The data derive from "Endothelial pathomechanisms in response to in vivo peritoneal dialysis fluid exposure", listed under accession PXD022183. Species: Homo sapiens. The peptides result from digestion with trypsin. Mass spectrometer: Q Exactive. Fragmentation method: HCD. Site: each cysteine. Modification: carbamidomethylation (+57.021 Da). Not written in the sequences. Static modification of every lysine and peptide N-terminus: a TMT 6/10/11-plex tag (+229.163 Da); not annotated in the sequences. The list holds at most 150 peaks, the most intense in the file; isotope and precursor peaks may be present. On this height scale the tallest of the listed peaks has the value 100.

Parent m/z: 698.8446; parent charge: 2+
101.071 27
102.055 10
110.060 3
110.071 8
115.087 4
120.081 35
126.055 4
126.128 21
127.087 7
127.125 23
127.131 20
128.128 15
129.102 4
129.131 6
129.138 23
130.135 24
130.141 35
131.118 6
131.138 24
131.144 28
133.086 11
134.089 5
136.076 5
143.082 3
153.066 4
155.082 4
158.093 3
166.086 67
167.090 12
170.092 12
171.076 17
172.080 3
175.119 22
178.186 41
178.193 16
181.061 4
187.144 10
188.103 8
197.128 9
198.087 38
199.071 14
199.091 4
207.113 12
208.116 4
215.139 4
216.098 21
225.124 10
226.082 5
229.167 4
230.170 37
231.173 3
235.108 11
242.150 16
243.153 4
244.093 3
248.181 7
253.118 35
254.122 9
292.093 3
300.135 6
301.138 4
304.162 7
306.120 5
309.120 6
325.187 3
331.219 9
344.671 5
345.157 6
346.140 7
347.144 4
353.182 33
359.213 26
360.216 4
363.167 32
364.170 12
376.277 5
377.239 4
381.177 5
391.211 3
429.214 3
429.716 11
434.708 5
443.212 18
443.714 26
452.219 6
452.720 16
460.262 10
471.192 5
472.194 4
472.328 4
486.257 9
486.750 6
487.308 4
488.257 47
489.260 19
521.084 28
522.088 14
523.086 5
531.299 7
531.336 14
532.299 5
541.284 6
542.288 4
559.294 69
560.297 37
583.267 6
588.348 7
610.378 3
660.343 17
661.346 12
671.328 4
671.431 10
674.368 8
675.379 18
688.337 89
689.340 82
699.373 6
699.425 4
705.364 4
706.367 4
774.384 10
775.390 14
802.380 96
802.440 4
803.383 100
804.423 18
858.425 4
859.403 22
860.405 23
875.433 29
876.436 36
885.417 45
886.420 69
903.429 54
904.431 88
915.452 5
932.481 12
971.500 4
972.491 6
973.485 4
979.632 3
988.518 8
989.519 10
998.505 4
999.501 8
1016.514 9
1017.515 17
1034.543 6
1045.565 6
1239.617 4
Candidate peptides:
- EEAENTLQSF (firm)
Mods: only the fixed ones; Monoisotopic mass: 1395.6721 Da; Share of listed intensity explained: 47%; Cleavages seen: 9 of 9; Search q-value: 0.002; From protein: Vimentin (VIM, P08670); Position in protein: 197-206; Order not fixed by the main ion series: none
Peaks accounted for: Imm-Q (101.071) | Imm-E (102.055) | Imm-F (120.081) | reporter ion (126.128) | reporter ion (127.125) | reporter ion (127.131) | reporter ion (128.128) | reporter ion (129.131) | reporter ion (129.138) | reporter ion (130.135) | reporter ion (130.141) | reporter ion (131.138) | reporter ion (131.144) | y1 (166.086) | y1+i (167.090) | whole tag (230.170) | whole tag+i (231.173) | y2-18 (235.108) | y2 (253.118) | y2+i (254.122) | a1 (331.219) | b1 (359.213) | b1+i (360.216) | y3-18 (363.167) | y3-18+i (364.170) | y3 (381.177) | a2 (460.262) | b2 (488.257) | b2+i (489.260) | a3 (531.299) | a3+i (532.299) | b3-18 (541.284) | b3-18+i (542.288) | b3 (559.294) | b3+i (560.297) | a4 (660.343) | a4+i (661.346) | b4 (688.337) | a5 (774.384) | b5 (802.380) | a6 (875.433) | b6-18 (885.417) | b6 (903.429) | a7 (988.518) | b7-18 (998.505) | b7 (1016.514)